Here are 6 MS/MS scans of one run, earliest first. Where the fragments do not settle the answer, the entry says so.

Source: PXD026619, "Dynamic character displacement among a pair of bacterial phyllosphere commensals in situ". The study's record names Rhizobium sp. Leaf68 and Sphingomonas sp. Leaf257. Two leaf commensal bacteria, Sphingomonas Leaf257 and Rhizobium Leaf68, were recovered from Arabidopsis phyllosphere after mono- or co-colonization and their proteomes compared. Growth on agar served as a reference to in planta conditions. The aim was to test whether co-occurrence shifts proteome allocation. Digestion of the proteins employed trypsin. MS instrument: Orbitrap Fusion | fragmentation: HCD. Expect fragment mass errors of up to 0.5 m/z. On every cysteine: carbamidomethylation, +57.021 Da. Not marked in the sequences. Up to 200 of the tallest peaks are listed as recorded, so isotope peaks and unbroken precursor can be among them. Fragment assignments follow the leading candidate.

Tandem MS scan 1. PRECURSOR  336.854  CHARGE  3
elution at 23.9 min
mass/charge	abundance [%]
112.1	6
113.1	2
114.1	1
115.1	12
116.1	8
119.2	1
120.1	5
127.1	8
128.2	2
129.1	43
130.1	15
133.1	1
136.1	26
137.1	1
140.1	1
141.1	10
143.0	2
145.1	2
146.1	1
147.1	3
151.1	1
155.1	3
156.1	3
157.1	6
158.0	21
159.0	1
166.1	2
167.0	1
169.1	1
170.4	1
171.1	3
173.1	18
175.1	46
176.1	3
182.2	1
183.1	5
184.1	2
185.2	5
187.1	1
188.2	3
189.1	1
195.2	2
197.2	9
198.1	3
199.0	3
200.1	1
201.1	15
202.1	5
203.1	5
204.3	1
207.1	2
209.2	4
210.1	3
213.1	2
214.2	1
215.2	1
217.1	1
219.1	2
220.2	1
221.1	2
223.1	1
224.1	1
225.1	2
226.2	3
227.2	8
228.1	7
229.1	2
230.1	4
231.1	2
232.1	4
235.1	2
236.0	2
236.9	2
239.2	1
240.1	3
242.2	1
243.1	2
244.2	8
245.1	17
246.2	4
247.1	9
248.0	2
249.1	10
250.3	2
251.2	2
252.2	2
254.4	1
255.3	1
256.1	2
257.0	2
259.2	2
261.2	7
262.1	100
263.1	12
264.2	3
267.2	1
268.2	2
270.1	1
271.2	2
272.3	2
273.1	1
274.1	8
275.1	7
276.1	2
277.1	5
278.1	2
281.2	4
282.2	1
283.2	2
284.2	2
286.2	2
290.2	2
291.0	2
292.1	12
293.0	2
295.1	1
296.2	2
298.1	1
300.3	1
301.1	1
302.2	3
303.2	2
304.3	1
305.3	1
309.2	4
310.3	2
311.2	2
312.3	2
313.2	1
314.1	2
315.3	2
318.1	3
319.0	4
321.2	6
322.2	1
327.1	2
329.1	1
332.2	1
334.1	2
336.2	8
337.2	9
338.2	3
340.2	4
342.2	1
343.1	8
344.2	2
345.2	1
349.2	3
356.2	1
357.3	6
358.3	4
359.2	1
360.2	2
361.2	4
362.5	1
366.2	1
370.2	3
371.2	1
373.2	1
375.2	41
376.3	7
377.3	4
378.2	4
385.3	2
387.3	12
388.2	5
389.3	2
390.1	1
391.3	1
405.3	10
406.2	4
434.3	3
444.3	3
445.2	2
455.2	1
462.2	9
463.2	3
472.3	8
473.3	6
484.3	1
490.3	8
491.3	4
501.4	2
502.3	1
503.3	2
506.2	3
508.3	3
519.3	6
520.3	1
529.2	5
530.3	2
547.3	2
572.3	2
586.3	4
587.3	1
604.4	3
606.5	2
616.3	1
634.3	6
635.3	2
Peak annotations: 175.1 y(1), 262.1 y(2), 375.2 y(3), 490.3 y(4), 547.3 y(5), 604.4 y(6), 292.1 b(2), 405.3 b(3), 462.2 b(4), 519.3 b(5), 634.3 b(6), 158.0 y(1)-17, 245.1 y(2)-17, 387.3 b(3)-18, 136.1 immonium Y, 376.3 y(3) 13C, 463.2 b(4) 13C, 520.3 b(5) 13C, 635.3 b(6) 13C
ID: KYLGGDLSR
Certainty: 0.95
Modified residues: none | Monoisotopic mass: 1007.5400 Da | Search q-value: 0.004 | Residues the ladder does not order: K1-Y2

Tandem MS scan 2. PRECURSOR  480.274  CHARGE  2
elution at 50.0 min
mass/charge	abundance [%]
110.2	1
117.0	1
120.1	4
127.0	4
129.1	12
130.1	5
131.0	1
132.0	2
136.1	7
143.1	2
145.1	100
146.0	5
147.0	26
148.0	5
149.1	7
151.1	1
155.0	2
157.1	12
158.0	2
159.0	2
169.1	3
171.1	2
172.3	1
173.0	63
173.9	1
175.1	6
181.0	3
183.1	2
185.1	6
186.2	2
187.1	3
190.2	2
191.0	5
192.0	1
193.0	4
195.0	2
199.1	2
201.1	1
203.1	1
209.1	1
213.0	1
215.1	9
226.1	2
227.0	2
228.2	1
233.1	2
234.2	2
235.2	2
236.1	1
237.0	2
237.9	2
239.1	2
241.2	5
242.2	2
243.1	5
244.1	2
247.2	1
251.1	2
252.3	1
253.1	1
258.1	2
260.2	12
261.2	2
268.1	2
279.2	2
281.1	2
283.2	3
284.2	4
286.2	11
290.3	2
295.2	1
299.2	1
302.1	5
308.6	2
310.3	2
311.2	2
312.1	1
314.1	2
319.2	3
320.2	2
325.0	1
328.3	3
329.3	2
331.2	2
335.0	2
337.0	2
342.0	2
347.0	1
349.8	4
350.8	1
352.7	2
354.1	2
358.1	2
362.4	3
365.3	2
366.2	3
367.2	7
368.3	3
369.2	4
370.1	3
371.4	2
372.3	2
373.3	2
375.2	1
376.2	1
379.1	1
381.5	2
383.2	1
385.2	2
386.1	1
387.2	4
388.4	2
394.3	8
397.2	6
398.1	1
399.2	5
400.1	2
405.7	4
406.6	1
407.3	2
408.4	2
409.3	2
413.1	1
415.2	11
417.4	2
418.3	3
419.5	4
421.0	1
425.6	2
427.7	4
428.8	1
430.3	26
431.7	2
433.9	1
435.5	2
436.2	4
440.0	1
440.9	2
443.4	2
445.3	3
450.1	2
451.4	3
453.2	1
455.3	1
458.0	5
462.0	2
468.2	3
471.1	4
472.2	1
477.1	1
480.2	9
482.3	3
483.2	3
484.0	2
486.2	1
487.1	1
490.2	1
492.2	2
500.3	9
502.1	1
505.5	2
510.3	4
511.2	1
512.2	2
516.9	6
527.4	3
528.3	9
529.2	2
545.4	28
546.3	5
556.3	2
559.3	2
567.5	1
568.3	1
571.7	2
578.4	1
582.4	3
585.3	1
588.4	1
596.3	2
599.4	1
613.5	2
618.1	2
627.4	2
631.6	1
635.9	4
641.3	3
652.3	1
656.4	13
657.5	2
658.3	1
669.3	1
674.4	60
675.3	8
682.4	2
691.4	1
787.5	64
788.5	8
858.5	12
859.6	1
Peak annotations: 147.0 y(1), 260.2 y(2), 430.3 y(4), 545.4 y(5), 674.4 y(6), 787.5 y(7), 858.5 y(8), 173.0 b(2), 286.2 b(3), 415.2 b(4), 129.1 y(1)-18, 243.1 y(2)-17, 528.3 y(5)-17, 656.4 y(6)-18, 155.0 b(2)-18, 397.2 b(4)-18, 512.2 b(5)-18, 145.1 a(2), 398.1 b(4)-18 13C, 529.2 y(5)-17 13C, 546.3 y(5) 13C, 657.5 y(6)-18 13C, 675.3 y(6) 13C, 788.5 y(7) 13C, 859.6 y(8) 13C
ID: TAIEDGLLK
Certainty: 0.99
Modified residues: none | Monoisotopic mass: 958.5335 Da | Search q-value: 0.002 | Residues the ladder does not order: G6-L7

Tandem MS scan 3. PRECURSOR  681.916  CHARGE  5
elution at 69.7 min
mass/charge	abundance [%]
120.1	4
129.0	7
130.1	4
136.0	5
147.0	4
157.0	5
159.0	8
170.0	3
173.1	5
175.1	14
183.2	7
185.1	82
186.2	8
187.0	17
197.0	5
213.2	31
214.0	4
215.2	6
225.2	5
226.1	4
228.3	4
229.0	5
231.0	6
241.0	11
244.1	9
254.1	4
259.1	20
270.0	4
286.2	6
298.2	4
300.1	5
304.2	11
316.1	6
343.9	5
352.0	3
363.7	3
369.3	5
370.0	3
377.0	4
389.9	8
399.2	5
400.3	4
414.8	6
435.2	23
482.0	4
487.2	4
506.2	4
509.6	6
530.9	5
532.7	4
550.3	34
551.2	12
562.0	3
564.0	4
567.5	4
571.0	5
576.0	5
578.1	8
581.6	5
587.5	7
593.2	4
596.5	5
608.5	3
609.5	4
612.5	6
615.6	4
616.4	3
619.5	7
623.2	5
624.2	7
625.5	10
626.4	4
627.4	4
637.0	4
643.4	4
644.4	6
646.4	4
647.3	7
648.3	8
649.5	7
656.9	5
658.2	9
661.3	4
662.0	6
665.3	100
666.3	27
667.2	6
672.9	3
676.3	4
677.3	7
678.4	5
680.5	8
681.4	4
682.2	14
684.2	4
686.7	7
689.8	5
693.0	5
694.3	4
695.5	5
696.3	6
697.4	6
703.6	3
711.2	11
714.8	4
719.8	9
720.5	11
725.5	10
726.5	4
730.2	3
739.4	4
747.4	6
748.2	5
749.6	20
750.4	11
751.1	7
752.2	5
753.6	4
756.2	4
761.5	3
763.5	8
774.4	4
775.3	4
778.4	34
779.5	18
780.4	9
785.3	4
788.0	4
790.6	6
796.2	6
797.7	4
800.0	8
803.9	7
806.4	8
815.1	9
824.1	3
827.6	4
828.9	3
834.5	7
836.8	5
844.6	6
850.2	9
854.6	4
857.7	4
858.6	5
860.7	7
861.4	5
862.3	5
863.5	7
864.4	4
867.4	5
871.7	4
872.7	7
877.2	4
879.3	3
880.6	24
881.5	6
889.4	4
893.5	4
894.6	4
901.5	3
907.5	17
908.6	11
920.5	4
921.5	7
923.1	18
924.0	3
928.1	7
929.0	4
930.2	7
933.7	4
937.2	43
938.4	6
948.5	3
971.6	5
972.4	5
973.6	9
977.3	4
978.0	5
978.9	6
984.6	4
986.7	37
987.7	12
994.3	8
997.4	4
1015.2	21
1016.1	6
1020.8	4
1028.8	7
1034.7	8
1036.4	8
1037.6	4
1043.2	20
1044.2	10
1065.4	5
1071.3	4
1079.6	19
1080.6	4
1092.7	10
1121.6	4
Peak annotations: 175.1 y(1), 304.2 y(2), 435.2 y(3), 550.3 y(4), 665.3 y(5), 778.4 y(6), 907.5 y(7), 1036.4 y(8), 213.2 b(2), 986.7 b(18)^2, 658.2 b(18)^3, 1043.2 b(19)^2, 1092.7 b(20)^2, 973.6 b(9)-18, 185.1 a(2), 120.1 immonium F, 551.2 y(4) 13C, 666.3 y(5) 13C, 779.5 y(6) 13C, 908.6 y(7) 13C
ID: VLSSFDDARDEDGHRGTLIVGEEEIDDMER
Certainty: 0.99
Modified residues: none | Monoisotopic mass: 3404.5427 Da | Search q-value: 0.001 | Residues the ladder does not order: V1-L2, S3-L18, G21-E22

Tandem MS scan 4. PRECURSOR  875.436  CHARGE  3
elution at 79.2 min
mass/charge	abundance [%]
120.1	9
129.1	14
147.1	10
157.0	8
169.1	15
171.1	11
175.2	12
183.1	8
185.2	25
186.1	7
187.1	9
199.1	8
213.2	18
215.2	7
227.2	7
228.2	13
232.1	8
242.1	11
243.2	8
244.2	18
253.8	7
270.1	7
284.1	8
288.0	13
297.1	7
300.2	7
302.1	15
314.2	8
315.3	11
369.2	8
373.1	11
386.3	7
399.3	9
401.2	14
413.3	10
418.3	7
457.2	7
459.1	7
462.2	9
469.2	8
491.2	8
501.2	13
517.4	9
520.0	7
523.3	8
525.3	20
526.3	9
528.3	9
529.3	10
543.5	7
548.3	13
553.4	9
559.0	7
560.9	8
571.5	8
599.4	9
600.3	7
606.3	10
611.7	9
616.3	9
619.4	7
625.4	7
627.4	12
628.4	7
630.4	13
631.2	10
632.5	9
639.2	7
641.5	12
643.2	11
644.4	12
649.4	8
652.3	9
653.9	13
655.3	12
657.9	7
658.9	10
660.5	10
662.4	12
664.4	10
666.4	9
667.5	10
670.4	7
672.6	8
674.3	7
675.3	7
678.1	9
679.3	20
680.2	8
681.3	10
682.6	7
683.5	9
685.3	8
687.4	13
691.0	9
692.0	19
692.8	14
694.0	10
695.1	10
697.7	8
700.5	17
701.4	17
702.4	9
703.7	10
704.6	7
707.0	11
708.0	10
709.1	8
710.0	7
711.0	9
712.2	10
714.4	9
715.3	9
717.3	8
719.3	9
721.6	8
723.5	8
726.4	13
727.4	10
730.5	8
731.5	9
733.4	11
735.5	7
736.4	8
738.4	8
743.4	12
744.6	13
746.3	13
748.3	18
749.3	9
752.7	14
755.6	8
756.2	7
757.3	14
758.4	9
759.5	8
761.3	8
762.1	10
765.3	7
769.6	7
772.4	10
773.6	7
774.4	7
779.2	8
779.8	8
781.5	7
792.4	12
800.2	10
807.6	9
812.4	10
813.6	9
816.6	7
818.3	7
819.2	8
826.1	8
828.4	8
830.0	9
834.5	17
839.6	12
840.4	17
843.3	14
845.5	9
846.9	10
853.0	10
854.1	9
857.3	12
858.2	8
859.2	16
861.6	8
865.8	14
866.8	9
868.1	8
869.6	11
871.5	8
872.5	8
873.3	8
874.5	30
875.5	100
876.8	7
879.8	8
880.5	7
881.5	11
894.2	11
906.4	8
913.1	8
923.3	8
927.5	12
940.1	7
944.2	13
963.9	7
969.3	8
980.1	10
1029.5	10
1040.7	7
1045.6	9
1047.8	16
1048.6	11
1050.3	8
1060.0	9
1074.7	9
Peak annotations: nothing assigned
ID: unknown

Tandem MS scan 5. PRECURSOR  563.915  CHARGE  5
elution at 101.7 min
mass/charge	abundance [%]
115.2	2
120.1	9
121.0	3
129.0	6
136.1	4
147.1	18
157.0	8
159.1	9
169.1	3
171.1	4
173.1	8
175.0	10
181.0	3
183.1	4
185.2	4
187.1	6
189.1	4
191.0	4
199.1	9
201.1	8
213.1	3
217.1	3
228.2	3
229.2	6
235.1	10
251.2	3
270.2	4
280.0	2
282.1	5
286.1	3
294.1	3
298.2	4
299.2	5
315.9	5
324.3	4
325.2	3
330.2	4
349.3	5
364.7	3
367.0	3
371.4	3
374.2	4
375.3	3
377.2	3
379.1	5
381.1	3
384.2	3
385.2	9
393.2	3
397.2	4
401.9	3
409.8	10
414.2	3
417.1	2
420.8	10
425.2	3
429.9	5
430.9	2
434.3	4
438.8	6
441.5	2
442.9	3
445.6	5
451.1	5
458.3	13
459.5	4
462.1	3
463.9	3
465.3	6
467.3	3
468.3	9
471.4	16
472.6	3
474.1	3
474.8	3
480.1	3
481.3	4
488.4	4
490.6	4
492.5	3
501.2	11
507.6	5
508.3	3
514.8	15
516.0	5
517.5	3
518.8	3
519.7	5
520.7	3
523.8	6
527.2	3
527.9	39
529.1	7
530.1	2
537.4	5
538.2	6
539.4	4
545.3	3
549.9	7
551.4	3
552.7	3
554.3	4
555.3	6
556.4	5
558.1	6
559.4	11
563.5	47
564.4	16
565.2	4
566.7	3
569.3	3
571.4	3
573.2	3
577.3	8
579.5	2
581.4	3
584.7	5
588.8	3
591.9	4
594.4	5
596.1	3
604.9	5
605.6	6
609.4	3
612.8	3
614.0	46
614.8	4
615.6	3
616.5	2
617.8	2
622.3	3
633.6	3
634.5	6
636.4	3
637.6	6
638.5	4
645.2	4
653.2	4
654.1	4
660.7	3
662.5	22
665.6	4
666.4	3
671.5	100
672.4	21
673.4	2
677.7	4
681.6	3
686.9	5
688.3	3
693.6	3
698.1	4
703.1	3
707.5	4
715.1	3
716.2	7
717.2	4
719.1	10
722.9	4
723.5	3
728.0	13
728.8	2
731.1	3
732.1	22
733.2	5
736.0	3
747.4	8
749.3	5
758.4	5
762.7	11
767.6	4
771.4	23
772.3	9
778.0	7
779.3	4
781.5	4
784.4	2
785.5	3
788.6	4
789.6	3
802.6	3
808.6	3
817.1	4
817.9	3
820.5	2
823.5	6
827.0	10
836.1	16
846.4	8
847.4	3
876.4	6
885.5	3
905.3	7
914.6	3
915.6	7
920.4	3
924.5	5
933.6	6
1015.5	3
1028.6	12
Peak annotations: nothing assigned
ID: no peptide assigned

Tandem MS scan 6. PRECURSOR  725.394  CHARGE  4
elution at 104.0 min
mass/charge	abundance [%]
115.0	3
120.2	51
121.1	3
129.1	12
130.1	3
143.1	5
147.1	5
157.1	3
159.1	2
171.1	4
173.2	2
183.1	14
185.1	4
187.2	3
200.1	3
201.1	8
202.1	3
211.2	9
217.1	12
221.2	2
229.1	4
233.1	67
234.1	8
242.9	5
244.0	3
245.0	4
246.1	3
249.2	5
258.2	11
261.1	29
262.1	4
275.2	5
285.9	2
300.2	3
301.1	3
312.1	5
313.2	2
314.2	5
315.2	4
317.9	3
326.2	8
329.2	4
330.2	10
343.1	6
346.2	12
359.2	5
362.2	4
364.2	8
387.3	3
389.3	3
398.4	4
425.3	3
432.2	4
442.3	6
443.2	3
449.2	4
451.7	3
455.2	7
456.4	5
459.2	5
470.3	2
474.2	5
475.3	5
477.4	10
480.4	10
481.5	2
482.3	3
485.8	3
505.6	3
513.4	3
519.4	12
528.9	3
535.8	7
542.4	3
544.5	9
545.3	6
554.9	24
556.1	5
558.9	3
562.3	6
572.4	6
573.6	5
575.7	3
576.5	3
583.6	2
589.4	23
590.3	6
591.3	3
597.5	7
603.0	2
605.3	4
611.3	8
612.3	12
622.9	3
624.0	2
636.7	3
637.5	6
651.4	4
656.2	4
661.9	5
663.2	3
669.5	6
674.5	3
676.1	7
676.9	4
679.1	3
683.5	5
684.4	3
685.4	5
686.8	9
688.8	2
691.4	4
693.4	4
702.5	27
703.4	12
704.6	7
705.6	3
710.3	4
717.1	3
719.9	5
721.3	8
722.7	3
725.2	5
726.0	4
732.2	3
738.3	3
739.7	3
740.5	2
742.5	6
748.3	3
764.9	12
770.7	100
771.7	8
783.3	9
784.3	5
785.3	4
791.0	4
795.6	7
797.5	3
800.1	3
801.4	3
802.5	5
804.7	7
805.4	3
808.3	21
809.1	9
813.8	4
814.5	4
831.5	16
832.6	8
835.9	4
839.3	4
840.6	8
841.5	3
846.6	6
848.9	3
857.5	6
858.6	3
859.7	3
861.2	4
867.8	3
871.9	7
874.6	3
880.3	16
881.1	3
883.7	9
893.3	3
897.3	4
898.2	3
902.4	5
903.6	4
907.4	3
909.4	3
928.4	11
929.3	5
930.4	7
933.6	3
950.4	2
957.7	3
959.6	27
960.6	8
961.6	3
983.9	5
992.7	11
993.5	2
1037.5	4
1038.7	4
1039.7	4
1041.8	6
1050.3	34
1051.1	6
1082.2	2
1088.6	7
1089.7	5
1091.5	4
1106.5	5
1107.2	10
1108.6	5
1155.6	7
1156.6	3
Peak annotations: 346.2 y(3), 589.4 y(5), 702.5 y(6), 831.5 y(7), 959.6 y(9), 480.4 y(9)^2, 1088.6 y(10), 928.4 y(17)^2, 992.7 y(18)^2, 1050.3 y(19)^2, 770.7 y(21)^3, 808.3 y(22)^3, 880.3 y(24)^3, 261.1 b(2), 477.4 b(4), 129.1 y(1)-18, 258.2 y(2)-17, 233.1 a(2), 721.3 precursor-18^4, 120.2 immonium F, 703.4 y(6) 13C, 832.6 y(7) 13C, 960.6 y(9) 13C, 1089.7 y(10) 13C
ID: LFTDLPLDEIARLEALEGAEINEAKK
Certainty: 0.99
Modified residues: none | Monoisotopic mass: 2897.5386 Da | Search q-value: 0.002 | Residues the ladder does not order: L1-F2, T3-D4, P6-L7, I10-L16, G18-A19, N22-E23, A24-K26